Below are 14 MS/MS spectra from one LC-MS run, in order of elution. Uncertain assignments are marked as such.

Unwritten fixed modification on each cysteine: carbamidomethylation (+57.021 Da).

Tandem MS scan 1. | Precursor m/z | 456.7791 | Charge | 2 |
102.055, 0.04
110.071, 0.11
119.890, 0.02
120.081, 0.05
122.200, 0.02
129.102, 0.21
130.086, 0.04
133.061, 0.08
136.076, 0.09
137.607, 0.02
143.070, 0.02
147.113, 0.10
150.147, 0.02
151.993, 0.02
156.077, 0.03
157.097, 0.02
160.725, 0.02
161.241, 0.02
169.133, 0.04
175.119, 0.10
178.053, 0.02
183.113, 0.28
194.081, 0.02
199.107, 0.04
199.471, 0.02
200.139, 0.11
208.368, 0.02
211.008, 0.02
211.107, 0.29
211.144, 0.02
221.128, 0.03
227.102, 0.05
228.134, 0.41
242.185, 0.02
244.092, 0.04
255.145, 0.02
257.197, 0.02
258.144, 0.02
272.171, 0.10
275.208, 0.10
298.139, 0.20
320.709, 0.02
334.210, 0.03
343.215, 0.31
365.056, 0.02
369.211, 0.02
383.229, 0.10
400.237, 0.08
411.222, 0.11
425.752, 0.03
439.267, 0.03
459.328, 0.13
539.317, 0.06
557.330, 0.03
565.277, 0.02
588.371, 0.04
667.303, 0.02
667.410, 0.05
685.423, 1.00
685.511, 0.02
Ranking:
1. LNPEAIKK	95%
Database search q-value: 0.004 | Protein: ATP-citrate synthase (ACLY, A0A0B8RW53)
Peak labels:
147.113: y1+
275.208: y2+
459.328: y4+
588.371: y5+
685.423: y6+
343.215: y6++
400.237: y7++
228.134: b2+
129.102: y1-H2O+
130.086: y1-NH3+
257.197: y2-H2O+
667.410: y6-H2O+
334.210: y6-H2O++
211.107: b2-NH3+
200.139: a2+
199.107: int PE-CO
227.102: int PE
242.185: int IK
298.139: int PEA
411.222: int PEAI
539.317: int PEAIK
102.055: immonium E

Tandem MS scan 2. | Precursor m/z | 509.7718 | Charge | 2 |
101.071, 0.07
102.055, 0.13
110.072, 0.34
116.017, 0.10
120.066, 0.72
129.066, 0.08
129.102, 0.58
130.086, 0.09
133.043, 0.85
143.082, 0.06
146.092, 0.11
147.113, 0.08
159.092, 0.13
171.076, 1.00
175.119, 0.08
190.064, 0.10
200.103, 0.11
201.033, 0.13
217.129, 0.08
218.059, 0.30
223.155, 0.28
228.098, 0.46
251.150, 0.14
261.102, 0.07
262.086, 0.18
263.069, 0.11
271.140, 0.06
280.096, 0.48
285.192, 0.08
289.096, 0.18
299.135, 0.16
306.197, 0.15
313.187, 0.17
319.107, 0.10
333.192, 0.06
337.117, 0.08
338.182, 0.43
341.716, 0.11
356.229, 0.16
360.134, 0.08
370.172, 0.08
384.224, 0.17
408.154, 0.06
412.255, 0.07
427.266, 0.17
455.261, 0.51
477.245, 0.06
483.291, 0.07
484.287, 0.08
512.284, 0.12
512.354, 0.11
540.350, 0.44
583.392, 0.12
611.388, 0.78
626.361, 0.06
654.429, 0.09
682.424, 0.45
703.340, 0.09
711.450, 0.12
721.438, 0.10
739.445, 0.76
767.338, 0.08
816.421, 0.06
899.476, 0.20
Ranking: unknown

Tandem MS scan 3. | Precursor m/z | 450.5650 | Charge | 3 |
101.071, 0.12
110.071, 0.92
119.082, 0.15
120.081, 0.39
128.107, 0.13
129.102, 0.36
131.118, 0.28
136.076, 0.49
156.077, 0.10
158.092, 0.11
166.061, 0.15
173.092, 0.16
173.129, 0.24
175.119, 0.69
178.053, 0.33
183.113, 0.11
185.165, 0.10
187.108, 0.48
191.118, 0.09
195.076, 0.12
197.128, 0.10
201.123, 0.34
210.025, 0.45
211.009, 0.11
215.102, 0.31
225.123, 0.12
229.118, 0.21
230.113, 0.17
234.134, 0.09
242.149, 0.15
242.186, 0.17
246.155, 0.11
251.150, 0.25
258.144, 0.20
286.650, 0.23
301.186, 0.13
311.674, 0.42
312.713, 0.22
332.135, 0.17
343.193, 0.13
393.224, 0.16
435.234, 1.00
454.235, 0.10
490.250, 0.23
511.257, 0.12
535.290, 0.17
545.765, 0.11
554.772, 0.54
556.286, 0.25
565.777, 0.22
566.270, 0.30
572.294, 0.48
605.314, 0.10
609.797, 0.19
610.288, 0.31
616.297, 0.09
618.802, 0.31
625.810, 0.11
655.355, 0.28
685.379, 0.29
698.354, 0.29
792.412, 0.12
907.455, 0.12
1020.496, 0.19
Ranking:
1. LQELEDQYRR	90%
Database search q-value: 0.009
Peak labels:
175.119: y1+
311.674: y4++
490.250: y7++
554.772: y8++
618.802: y9++
242.149: b2+
158.092: y1-NH3+
605.314: y4-NH3+
545.765: y8-H2O++
609.797: y9-H2O++
610.288: y9-NH3++
225.123: b2-NH3+
101.071: immonium Q
136.076: immonium Y

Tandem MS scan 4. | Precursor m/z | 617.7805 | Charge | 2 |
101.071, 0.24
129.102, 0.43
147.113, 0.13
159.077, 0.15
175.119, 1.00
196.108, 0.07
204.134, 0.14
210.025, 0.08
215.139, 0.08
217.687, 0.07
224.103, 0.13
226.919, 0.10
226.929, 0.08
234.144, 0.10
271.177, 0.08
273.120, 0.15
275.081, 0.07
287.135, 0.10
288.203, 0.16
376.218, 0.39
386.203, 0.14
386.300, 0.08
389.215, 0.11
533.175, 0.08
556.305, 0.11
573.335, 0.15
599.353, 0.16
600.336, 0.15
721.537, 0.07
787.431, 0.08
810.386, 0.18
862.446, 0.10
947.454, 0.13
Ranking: unknown

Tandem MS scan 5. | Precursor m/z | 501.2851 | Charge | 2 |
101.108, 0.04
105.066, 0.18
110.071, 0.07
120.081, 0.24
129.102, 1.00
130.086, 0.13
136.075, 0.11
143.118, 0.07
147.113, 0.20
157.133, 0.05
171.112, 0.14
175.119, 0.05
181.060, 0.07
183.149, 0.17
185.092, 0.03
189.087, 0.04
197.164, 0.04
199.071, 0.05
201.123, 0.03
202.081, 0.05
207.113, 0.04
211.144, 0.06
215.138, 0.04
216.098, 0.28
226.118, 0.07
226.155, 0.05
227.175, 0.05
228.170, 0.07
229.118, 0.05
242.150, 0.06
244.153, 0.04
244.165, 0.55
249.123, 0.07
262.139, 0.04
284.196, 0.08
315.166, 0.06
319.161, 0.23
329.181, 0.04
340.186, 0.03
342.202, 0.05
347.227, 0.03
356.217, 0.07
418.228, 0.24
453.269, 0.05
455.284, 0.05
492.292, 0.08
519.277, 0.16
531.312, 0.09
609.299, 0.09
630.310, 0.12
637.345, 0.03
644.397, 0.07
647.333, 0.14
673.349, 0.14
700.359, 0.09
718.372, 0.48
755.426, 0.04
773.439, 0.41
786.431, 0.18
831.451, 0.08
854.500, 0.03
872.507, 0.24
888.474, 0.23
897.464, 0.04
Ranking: no reliable match

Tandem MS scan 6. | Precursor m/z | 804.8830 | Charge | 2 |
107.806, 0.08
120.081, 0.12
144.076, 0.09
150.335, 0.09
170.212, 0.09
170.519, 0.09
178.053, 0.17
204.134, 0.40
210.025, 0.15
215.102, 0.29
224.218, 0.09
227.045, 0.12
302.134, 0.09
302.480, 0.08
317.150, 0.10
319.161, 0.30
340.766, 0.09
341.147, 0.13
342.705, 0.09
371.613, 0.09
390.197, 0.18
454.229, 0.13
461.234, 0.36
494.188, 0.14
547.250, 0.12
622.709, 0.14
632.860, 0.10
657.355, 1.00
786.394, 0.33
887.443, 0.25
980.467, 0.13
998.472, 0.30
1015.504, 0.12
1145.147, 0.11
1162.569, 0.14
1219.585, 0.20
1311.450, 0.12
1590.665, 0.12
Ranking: no reliable match

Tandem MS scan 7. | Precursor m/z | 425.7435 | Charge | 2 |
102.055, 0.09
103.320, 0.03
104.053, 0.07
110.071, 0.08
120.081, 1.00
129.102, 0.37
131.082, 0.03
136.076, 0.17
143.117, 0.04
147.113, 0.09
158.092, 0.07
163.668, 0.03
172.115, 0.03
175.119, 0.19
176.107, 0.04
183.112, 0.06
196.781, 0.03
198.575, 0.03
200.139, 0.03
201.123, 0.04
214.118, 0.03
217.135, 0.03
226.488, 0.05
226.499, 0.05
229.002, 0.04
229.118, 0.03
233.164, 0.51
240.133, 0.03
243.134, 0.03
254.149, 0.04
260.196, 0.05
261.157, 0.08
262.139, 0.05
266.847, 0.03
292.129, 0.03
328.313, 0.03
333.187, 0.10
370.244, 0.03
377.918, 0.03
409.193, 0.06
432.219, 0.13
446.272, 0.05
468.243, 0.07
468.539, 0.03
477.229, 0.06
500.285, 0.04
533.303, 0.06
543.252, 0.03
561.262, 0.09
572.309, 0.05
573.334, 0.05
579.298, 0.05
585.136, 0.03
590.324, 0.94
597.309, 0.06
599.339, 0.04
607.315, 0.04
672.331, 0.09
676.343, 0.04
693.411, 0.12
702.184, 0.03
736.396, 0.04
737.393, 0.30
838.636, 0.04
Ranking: unknown

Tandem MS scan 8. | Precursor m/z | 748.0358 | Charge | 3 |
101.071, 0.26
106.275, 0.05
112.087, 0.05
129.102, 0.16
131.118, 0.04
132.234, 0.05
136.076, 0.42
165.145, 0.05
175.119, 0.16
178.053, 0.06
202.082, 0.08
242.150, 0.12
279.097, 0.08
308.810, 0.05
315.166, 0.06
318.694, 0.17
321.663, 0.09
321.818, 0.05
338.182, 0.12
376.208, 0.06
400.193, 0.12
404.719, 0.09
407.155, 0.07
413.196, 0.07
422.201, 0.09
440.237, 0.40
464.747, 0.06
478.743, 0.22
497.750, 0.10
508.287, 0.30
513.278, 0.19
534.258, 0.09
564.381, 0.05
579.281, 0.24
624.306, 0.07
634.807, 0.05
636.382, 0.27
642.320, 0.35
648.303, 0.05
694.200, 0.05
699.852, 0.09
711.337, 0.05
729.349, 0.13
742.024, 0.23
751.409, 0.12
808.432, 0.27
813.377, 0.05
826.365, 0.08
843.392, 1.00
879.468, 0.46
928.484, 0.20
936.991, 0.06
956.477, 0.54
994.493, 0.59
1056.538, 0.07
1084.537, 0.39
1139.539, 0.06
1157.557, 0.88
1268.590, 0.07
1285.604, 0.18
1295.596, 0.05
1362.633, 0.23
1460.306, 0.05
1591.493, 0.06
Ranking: no peptide assigned

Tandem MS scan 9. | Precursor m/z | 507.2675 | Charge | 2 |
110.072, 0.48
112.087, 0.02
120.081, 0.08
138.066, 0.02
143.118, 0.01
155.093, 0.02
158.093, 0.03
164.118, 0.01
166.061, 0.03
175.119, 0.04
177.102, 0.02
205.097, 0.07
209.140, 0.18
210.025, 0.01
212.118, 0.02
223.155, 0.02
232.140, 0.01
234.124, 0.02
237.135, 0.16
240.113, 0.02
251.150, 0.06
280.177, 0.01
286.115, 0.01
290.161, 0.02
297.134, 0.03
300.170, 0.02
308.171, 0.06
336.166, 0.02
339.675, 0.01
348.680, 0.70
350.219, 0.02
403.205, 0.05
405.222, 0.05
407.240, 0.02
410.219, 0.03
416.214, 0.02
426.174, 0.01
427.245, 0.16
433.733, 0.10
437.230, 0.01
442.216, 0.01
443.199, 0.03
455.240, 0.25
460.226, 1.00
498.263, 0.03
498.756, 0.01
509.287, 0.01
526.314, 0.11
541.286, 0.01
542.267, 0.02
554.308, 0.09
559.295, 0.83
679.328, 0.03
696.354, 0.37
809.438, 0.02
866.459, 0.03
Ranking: no peptide assigned

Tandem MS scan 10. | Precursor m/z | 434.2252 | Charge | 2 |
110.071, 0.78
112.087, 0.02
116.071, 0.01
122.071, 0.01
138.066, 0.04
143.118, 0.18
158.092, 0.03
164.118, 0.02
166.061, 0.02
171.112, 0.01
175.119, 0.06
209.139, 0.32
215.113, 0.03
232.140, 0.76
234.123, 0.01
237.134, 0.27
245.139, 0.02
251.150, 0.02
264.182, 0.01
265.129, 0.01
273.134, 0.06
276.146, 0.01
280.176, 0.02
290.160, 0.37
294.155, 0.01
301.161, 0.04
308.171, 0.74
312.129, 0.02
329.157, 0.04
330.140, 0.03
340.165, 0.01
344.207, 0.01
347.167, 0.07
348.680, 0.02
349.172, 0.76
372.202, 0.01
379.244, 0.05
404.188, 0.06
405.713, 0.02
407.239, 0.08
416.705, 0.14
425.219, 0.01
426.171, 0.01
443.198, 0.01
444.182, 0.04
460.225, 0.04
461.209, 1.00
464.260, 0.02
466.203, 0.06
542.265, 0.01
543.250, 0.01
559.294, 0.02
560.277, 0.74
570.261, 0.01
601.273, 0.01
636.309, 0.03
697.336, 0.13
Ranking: no reliable match

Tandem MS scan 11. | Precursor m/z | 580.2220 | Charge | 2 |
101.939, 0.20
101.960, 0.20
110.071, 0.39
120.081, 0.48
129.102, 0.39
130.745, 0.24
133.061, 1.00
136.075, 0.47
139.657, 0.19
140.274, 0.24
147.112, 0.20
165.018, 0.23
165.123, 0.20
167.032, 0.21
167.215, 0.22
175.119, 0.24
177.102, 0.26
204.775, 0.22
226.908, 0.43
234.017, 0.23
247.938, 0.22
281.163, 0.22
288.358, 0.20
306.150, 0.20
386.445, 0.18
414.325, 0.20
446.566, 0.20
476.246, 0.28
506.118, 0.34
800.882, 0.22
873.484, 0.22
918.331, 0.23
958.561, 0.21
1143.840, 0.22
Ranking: no reliable match

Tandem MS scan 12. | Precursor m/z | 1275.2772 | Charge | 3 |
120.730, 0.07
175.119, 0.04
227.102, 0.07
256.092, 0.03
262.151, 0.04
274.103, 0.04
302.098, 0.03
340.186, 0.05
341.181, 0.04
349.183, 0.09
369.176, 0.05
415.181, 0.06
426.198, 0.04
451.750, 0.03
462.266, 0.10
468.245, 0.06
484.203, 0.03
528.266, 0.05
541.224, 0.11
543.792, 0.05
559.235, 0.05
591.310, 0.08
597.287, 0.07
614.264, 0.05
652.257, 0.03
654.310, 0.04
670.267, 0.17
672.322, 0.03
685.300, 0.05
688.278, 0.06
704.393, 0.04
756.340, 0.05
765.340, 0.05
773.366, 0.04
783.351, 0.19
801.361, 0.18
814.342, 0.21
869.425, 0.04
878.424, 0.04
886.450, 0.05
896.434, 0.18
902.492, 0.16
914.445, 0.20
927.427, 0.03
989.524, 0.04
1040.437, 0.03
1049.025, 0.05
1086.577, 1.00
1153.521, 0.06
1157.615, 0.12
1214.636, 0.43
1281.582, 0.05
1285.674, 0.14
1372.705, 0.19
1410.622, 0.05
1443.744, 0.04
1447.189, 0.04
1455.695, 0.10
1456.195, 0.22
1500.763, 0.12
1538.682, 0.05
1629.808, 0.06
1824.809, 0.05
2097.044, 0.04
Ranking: unknown

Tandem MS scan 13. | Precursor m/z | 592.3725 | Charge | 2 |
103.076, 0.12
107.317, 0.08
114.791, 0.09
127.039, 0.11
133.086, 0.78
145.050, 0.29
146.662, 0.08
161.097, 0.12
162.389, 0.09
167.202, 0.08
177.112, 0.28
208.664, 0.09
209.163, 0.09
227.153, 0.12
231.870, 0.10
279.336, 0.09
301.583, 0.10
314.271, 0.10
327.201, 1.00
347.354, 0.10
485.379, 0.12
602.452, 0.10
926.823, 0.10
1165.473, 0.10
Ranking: unassigned

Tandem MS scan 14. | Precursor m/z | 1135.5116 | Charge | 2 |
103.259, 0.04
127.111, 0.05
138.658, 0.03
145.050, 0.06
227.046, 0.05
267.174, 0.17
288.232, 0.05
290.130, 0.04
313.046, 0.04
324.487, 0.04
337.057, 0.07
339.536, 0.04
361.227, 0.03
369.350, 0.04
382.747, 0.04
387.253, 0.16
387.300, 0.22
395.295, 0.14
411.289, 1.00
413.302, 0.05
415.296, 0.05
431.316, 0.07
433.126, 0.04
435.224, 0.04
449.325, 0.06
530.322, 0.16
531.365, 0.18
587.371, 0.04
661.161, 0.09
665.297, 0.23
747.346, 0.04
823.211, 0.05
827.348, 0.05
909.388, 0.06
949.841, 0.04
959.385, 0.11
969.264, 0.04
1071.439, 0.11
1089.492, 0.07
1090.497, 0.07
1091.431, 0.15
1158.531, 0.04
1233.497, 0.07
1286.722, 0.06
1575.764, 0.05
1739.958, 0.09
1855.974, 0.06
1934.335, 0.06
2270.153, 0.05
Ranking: none found

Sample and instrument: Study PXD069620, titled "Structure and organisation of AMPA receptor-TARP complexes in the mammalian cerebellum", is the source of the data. The sample was taken from Sus scrofa domesticus. Recorded for this sample: material: cerebellar synaptosome AMPA receptor complexes; treatment: GluA4 nanobody (Nb74) pull-down. Digestion was done with trypsin. MS instrument: Q Exactive Plus | fragmentation: HCD.